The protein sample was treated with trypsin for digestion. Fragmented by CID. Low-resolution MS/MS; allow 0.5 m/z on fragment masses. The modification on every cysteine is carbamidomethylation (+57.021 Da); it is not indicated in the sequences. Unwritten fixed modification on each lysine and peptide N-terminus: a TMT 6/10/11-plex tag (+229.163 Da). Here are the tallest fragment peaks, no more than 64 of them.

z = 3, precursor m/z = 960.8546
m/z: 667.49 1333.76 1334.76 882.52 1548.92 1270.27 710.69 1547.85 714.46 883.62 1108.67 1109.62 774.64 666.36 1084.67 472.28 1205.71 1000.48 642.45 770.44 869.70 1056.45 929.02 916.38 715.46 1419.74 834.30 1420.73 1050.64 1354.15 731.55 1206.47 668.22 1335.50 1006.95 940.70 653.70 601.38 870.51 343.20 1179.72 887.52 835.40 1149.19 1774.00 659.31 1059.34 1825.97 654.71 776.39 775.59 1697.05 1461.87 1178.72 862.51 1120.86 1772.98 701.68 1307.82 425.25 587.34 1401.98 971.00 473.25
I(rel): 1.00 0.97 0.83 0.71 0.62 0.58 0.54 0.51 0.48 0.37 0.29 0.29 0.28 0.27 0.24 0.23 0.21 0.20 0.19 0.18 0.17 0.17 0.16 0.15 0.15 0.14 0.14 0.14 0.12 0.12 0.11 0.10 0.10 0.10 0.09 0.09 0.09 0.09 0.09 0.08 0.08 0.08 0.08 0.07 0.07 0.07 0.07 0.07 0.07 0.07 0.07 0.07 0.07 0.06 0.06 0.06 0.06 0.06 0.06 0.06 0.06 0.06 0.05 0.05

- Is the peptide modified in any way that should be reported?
  No, none.

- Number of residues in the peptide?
  25 residues long.

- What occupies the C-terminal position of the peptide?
  R (arginine).

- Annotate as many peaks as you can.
  m/z 343.20: y3 +PAR
m/z 642.45: y6 +GLE
m/z 770.44: y7 +Q
m/z 869.70: y8 +V
m/z 940.70: y9 +A
m/z 1108.67: y11 +PA
m/z 1333.76: y13 +PQ
m/z 667.49: y13 2+
m/z 1461.87: y14 +Q
m/z 731.55: y14 2+
m/z 916.38: y17 2+ +QQL
m/z 1000.48: y19 2+ +PA
m/z 601.38: b3 +NQE
m/z 714.46: b4 +L
m/z 882.52: b6 +PA
m/z 1050.64: b8 +PA
m/z 1178.72: b9 +Q
m/z 1419.74: b11 +QL
m/z 710.69: b11 2+
m/z 1547.85: b12 +Q
m/z 774.64: b12 2+
m/z 1772.98: b14 +PQ
m/z 971.00: b16 2+ +PA
m/z 1006.95: b17 2+ +A
m/z 1056.45: b18 2+ +V
m/z 1354.15: b24 2+
m/z 472.28: y4 or b2
m/z 715.46: b4 isotope
m/z 870.51: y8 isotope
m/z 883.62: b6 isotope
m/z 1334.76: y13 isotope
m/z 1420.73: b11 isotope
m/z 1774.00: b14 isotope

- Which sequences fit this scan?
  {"NQELPAPAQQLQPQPAAVQGLEPAR": 0.99}

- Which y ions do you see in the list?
  y3, y6, y7, y8, y9, y11, y13, y14, y17 and y19.

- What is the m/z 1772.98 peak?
  The peak at m/z 1772.98 is assigned to b14, which represents the first 14 residues (NQELPAPAQQLQPQ), charge 1+.